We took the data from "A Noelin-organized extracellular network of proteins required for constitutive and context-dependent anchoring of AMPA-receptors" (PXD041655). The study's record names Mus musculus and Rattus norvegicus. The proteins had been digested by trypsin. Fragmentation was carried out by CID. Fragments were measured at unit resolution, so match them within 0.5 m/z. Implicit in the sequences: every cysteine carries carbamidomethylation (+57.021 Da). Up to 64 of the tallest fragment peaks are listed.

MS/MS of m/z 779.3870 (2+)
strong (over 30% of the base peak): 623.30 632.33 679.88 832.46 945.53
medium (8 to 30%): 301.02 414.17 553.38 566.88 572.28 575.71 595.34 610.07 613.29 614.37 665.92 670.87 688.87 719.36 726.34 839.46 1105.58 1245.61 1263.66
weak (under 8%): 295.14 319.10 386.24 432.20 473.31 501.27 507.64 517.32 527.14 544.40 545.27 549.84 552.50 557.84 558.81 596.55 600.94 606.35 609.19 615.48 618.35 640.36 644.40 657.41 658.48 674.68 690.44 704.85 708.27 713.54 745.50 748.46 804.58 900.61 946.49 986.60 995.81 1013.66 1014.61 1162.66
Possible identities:
1. RSAGEAFIICGTLY, 99%
Mass error: -4.0 ppm | Intensity explained: 72% | Bond coverage: 9 of 13 | Precursor neutral mass: 1556.759 Da | Peptide ends: one end was not made by the enzyme | Stretches of unproven order: R1-E5
Annotated peaks:
b9 945.53
b12-H2O^2 623.30
b8 832.46
b13-H2O^2 679.88
b12^2 632.33
y6 726.34
b7 719.36
y5 613.29
b12 1263.66
b10 1105.58
b12-H2O 1245.61
b13^2 688.87
b10^2 553.38
y5 M+1 614.37
b6 572.28
y7 839.46
y5-H2O 595.34
b5 501.27
y2 295.14
b9 M+1 946.49
b11 1162.66
a5 473.31
y8 986.60
y6-H2O 708.27
a6 544.40